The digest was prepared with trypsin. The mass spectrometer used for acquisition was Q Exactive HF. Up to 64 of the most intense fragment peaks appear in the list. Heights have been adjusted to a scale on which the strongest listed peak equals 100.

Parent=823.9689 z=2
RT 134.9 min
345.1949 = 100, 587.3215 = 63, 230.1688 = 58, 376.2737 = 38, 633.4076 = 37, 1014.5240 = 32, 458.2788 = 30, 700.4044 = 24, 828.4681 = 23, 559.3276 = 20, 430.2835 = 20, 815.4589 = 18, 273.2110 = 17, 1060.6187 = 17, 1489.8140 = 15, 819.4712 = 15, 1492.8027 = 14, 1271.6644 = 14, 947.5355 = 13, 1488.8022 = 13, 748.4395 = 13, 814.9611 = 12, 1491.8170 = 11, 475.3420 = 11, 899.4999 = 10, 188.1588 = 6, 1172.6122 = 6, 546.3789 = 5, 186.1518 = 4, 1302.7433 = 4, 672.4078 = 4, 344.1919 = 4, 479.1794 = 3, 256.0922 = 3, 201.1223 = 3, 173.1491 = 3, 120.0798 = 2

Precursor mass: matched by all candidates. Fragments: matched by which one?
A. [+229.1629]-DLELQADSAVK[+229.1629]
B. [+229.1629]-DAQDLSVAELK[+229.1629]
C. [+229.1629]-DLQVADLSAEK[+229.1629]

Candidate A, [+229.1629]-DLELQADSAVK[+229.1629].

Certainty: 0.99
Assignments: 376.2737 is y1, 475.3420 is y2, 546.3789 is y3, 633.4076 is y4, 748.4395 is y5, 819.4712 is y6, 947.5355 is y7, 1060.6187 is y8, 1302.7433 is y10, 345.1949 is b1, 458.2788 is b2, 587.3215 is b3, 700.4044 is b4, 828.4681 is b5, 899.4999 is b6, 1014.5240 is b7, 1271.6644 is b10, 430.2835 is a2, 559.3276 is a3, 672.4078 is a4, 814.9611 is prec-H2O 2+, 815.4589 is prec-NH3 2+, 230.1688 is intact tag